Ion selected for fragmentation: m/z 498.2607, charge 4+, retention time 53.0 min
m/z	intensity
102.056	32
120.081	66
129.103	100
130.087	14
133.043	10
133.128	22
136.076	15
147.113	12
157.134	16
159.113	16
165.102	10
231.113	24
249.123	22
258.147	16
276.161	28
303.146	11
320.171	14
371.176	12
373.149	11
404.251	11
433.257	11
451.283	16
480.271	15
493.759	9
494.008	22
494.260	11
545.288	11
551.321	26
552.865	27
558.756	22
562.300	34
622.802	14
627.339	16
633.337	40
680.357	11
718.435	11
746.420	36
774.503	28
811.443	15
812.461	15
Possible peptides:
1) YRLEALKFC(cam)EEFKEK, probability 0.99
Modifications: carbamidomethylation on C9
Mass error: +5.4 ppm
Explained intensity: 63%
Protein match: Exportin-5 (XPO5, Q9HAV4)
Ions assigned: 102.06 is imm E, 120.08 is imm F, 129.10 is y1-18, 130.09 is y1-17, 133.04 is imm C(cam), 136.08 is imm Y, 147.11 is y1, 258.15 is y2-18, 303.15 is b2-17, 320.17 is b2, 404.25 is y3, 433.26 is b3, 493.76 is precursor-18^4, 494.01 is precursor-17^4, 494.26 is precursor-17^4 13C, 551.32 is y4, 558.76 is y8^2, 562.30 is b4, 622.80 is y9^2, 633.34 is b5, 680.36 is y5, 746.42 is b6

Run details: The biological material was derived from Homo sapiens. Proteins were subjected to digestion with trypsin. Dissociation method: HCD.